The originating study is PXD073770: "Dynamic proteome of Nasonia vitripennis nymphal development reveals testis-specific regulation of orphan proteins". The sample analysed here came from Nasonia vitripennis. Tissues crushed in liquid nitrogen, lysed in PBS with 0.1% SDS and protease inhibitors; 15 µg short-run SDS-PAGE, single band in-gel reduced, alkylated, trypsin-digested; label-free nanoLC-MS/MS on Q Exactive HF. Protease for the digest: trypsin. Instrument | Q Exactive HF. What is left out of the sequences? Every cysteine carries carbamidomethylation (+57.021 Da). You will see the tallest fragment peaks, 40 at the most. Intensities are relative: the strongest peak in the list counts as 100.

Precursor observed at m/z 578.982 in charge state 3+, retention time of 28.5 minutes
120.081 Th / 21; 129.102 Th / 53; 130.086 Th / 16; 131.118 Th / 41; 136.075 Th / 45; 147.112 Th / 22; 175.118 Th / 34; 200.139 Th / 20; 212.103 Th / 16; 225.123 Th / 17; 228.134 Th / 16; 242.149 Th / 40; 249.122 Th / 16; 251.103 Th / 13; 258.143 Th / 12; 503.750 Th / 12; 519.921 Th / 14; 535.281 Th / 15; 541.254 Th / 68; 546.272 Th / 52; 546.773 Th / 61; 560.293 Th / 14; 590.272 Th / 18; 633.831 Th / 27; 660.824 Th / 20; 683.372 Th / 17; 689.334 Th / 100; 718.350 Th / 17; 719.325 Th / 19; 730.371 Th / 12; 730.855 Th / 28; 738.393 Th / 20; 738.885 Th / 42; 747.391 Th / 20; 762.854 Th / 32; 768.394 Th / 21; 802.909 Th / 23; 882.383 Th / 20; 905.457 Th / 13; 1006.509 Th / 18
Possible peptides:
- LQQVFLTHHEQVQK, confident
Chemical formula: C78H123N23O22
Theoretical neutral mass: 1733.9213 Da
Intensity explained: 38%
Bonds covered: 8 of 13
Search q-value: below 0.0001
Neutral mass: 1733.924 Da
Assignments:
m/z 147.112: y1
m/z 768.394: y6
m/z 905.457: y7
m/z 1006.509: y8
m/z 503.750: y8(2+)
m/z 560.293: y9(2+)
m/z 633.831: y10(2+)
m/z 683.372: y11(2+)
m/z 747.391: y12(2+)
m/z 242.149: b2
m/z 129.102: y1-H2O
m/z 130.086: y1-NH3
m/z 258.143: y2-NH3
m/z 738.393: y12-H2O(2+)
m/z 738.885: y12-NH3(2+)
m/z 802.909: y13-NH3(2+)
m/z 225.123: b2-NH3
m/z 120.081: F immonium